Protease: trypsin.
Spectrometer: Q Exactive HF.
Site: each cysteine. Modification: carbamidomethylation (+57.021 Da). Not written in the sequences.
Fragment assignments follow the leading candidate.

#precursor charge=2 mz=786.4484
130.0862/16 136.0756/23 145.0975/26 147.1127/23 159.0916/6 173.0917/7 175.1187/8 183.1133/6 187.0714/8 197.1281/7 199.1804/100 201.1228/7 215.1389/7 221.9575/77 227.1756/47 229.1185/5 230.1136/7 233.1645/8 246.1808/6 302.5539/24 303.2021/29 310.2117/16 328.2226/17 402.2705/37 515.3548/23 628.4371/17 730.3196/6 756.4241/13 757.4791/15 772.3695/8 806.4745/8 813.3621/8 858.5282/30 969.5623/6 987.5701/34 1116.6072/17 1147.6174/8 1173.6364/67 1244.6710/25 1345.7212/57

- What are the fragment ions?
  * 130.09 = y1-NH3
* 145.10 = internal TA-CO
* 147.11 = y1
* 173.09 = internal TA
* 187.07 = internal GE
* 197.13 = internal IT-H2O
* 199.18 = a2
* 215.14 = internal IT
* 227.18 = b2
* 230.11 = internal TAG
* 246.18 = y2
* 303.20 = y3
* 310.21 = b3-H2O
* 328.22 = b3
* 402.27 = y4
* 515.35 = y5
* 628.44 = y6
* 757.48 = y7
* 858.53 = y8
* 969.56 = y9-H2O
* 987.57 = y9
* 1116.61 = y10
* 1173.64 = y11
* 1244.67 = y12
* 1345.72 = y13

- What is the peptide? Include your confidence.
  LITAGEETELLVGVK
Est. probability: 99%

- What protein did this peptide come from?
  Translocon-associated protein subunit alpha (KK1_039026, A0A151RAV7), residues 67 to 81.